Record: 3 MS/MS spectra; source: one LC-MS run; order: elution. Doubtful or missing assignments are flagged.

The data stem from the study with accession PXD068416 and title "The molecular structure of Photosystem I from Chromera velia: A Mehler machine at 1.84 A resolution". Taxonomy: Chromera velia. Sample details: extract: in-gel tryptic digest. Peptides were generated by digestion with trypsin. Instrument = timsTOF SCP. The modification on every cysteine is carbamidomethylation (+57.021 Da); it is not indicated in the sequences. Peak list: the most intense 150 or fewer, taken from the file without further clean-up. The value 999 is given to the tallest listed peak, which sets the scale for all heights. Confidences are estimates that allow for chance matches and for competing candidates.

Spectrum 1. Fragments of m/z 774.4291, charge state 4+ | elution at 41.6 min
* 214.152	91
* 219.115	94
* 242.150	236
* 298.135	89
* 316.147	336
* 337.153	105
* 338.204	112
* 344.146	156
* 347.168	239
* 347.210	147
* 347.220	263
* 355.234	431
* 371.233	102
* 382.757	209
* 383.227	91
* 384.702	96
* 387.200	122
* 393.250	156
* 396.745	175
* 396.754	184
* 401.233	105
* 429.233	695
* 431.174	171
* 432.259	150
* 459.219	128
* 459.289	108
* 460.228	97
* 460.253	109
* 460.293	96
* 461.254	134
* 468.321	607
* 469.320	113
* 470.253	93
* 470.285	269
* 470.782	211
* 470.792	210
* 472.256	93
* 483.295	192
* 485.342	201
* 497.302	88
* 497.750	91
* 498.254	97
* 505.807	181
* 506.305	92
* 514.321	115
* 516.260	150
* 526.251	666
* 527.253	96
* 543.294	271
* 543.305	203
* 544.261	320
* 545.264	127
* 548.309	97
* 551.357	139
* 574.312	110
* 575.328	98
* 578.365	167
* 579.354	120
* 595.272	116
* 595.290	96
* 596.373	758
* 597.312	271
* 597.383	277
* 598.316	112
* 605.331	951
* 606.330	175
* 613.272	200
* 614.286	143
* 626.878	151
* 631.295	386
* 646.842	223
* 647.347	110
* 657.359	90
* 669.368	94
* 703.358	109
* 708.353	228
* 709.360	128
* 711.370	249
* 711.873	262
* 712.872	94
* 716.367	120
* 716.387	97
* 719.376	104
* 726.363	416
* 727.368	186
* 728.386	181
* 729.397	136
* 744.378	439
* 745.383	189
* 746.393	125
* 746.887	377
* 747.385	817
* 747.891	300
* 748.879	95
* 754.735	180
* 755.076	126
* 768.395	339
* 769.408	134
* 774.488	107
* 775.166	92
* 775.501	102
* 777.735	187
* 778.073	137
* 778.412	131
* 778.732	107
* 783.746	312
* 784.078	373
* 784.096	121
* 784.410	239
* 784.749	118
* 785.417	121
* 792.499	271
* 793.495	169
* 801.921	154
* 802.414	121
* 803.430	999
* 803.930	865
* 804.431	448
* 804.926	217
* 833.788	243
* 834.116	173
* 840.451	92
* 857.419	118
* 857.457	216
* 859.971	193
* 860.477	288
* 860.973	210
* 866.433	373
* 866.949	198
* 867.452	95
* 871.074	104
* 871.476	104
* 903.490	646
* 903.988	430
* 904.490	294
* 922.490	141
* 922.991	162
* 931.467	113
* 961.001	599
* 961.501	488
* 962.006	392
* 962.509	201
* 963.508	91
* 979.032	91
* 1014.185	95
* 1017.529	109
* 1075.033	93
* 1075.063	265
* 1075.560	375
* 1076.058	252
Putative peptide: QILLQPVFAQLIQTASGKNIYYPDFVK, 90%
Interpreted peaks: 605.331 (y5), 596.373 (b5), 468.321 (b4), 355.234 (b3), 768.395 (y6), 597.383 (b5 13C), 543.294 (int(PVFAQ)), 792.499 (b7), 833.788 (y22³⁺), 242.150 (b2), 483.295 (int(QLIQ)), 606.330 (y5 13C), 834.116 (y22³⁺ 13C), 578.365 (b5-H2O), 922.991 (y16²⁺ 13C), 393.250 (y3), 801.921 (y14²⁺), 922.490 (y16²⁺), 387.200 (int(SGKN)), 579.354 (b5-NH3), 857.419 (y15-NH3²⁺), 469.320 (b4 13C), 931.467 (y7), 338.204 (b3-NH3), 719.376 (y19³⁺), 384.702 (y6²⁺), 472.256 (int(QPVF)), 214.152 (a2), 979.032 (y17²⁺)

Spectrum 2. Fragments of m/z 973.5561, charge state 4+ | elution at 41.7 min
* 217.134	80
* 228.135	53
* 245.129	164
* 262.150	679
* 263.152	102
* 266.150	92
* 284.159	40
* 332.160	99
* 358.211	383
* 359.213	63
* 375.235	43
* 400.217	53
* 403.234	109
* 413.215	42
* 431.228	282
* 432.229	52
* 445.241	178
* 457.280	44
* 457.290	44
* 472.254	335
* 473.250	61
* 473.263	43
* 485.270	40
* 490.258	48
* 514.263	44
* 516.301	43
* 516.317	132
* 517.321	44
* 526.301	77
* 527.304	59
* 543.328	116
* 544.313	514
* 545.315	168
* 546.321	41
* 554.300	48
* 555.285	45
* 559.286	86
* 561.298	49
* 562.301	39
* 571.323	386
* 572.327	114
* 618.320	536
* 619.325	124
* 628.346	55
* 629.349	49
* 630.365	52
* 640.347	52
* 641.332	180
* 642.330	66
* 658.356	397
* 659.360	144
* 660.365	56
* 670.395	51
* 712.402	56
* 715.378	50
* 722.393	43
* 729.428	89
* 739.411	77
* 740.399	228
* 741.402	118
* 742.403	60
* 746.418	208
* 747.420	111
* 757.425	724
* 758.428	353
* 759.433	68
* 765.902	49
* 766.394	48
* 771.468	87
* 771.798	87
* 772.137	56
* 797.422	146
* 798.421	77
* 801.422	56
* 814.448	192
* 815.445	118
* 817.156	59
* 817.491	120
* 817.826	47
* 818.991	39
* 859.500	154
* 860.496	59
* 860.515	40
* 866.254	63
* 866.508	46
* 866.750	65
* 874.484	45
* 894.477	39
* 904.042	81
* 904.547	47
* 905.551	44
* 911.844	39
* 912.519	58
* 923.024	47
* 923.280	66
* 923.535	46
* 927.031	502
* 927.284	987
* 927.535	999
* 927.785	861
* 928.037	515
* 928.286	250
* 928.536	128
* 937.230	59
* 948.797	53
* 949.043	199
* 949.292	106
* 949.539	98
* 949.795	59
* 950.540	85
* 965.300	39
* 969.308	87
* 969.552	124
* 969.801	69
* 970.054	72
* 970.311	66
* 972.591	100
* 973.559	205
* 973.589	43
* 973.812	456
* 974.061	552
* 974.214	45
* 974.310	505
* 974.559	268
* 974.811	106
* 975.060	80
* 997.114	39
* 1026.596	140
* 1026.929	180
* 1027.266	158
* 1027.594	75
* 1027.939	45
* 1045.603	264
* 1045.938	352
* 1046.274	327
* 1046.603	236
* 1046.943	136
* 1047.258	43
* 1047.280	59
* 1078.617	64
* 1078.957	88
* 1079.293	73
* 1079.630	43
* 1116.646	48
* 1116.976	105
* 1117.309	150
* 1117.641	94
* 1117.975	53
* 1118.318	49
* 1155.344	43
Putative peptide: VSPFLNVGPGDFLVHHAIALGLHTTVLILIKGAIDSR, 99%
Interpreted peaks: 927.535 (y35⁴⁺ 13C2), 927.284 (y35⁴⁺ 13C), 927.785 (y35⁴⁺ 13C3), 757.425 (b7), 262.150 (y2), 974.061 (prec⁴⁺ 13C2), 618.320 (y6), 544.313 (b5), 974.310 (prec⁴⁺ 13C3), 927.031 (y35⁴⁺), 973.812 (prec⁴⁺ 13C), 658.356 (b6), 571.323 (int(PFLNV)), 358.211 (int(PFL)), 758.428 (b7 13C), 1045.938 (y30³⁺ 13C), 472.254 (y4-H2O), 1046.274 (y30³⁺ 13C2), 431.228 (b4), 1045.603 (y30³⁺), 1046.603 (y30³⁺ 13C3), 740.399 (b7-NH3), 746.418 (y7), 973.559 (prec⁴⁺), 814.448 (b8), 641.332 (b6-NH3), 1026.929 (y29³⁺ 13C), 445.241 (int(SPFL)), 545.315 (b5 13C), 245.129 (y2-NH3), 1027.266 (y29³⁺ 13C2), 859.500 (y8), 1117.309 (y32³⁺ 13C2), 797.422 (b8-NH3), 659.360 (b6 13C), 1026.596 (y29³⁺), 516.317 (a5), 969.552 (prec-NH3⁴⁺ 13C), 619.325 (y6 13C), 817.491 (y23³⁺ 13C), 741.402 (b7-NH3 13C), 815.445 (b8 13C), 543.328 (y10²⁺), 572.327 (int(PFLNV) 13C), 747.420 (y7 13C), 403.234 (a4), 1116.976 (y32³⁺ 13C), 263.152 (y2 13C), 332.160 (int(SPF)), 1117.641 (y32³⁺ 13C3), 266.150 (b3-H2O), 729.428 (a7), 1078.957 (y31³⁺ 13C), 969.308 (prec-NH3⁴⁺), 771.798 (y22³⁺ 13C), 771.468 (y22³⁺), 904.042 (y17²⁺), 526.301 (b5-H2O), 798.421 (b8-NH3 13C), 739.411 (b7-H2O), 1027.594 (y29³⁺ 13C3), 1079.293 (y31³⁺ 13C2), 970.054 (prec-NH3⁴⁺ 13C3), 969.801 (prec-NH3⁴⁺ 13C2), 759.433 (b7 13C2), 642.330 (b6-NH3 13C), 1078.617 (y31³⁺), 359.213 (int(PFL) 13C), 742.403 (b7-NH3 13C2), 817.156 (y23³⁺), 860.496 (y8 13C), 660.365 (b6 13C2), 772.137 (y22³⁺ 13C2), 628.346 (int(PFLNVG)), 228.135 (int(LN)), 432.229 (b4 13C), 630.365 (a6), 640.347 (b6-H2O), 561.298 (y5), 1116.646 (y32³⁺), 490.258 (y4), 817.826 (y23³⁺ 13C2), 904.547 (y17²⁺ 13C), 517.321 (a5 13C), 1079.630 (y31³⁺ 13C3), 413.215 (b4-H2O), 546.321 (b5 13C2), 284.159 (b3), 818.991 (y15²⁺), 894.477 (b17²⁺)

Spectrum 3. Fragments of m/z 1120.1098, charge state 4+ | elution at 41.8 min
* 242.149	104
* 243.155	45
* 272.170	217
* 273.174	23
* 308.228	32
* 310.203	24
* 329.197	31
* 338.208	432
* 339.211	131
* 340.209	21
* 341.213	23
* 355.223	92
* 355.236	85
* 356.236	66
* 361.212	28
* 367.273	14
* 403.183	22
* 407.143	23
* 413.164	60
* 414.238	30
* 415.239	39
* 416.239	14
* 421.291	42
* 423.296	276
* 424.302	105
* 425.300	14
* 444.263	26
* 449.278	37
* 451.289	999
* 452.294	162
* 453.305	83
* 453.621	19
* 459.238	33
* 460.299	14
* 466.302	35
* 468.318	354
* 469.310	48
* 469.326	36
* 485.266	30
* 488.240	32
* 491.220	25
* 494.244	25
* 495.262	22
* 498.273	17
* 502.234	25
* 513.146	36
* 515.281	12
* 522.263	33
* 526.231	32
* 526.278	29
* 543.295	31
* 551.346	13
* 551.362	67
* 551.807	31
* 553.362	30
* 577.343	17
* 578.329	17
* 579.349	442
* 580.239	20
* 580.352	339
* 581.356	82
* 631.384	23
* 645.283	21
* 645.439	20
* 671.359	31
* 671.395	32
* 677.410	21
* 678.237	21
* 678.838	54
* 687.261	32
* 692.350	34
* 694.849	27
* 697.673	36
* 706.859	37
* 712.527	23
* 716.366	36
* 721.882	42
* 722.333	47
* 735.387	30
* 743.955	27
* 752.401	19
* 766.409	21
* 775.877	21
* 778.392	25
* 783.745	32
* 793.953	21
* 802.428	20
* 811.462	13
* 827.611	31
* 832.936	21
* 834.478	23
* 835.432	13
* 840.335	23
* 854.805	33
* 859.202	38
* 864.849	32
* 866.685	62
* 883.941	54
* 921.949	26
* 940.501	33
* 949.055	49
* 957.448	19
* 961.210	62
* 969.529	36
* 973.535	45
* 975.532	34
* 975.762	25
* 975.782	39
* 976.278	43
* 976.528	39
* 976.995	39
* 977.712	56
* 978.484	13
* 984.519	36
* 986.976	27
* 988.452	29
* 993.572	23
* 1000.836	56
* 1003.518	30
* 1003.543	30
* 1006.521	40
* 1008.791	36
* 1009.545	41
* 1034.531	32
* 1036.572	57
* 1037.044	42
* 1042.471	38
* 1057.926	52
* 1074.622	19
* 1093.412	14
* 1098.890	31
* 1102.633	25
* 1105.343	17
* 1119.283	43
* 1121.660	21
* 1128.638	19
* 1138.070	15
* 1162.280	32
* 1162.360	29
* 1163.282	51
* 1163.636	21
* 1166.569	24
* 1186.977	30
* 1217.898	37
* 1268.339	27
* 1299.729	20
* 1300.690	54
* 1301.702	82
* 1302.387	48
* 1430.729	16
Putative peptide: [-17.0265]-QILLQPVFAQLIQTASGKNIYYPDFVKLFYPLNQRDPR, 60%; other, 40%
Interpreted peaks: 451.289 (b4), 579.349 (b5), 338.208 (b3), 468.318 (int(ILLQ)), 580.352 (b5 13C), 423.296 (a4), 272.170 (y2), 452.294 (b4 13C), 339.211 (b3 13C), 424.302 (a4 13C), 581.356 (b5 13C2), 976.528 (b9-NH3), 1162.280 (y29³⁺), 543.295 (y4), 671.359 (y5), 526.278 (y4-NH3), 273.174 (y2 13C), 993.572 (b9), 498.273 (y8²⁺)